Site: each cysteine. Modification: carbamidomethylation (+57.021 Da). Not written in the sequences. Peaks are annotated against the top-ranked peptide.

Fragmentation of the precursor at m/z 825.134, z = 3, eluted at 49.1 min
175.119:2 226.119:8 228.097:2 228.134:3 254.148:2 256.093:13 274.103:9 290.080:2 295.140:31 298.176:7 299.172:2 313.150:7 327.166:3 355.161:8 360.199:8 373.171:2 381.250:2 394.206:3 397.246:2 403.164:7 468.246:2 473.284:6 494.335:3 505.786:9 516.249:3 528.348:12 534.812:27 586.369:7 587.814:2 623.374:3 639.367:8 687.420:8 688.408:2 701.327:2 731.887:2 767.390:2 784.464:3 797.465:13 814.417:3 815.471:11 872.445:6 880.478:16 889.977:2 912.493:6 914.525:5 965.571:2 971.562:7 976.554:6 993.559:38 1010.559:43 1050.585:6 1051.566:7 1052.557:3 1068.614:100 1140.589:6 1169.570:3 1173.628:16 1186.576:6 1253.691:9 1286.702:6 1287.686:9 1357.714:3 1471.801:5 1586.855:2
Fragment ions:
y1 175.12
y4 360.20
y5 473.28
y6 586.37
y7 687.42
y8 815.47
y10 971.56
y11 1068.61
y11²⁺ 534.81
b4 381.25
b5 494.34
b6 623.37
b8 880.48
b9 993.56
y8-H2O 797.47
b12-H2O 1287.69
a9 965.57
internal PQ 226.12
internal VQ 228.13
internal VPG 254.15
internal PQS-H2O 295.14
internal LGAG 299.17
internal PQS 313.15
internal QEIP 468.25
Proposed sequence: LGPLLEQEIPQSVPGVQTLLGAGR with an M+1 precursor (very likely)
PTMs: none; Elemental formula: C110H186N30O34; Theoretical neutral mass: 2471.3748 Da; Intensity explained: 56%; Cleavages seen: 13 of 23; Organism: Homo sapiens; Precursor neutral mass: 2472.380 Da (M+1 peak)

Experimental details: Source organism: Homo sapiens. The fragmentation method was HCD.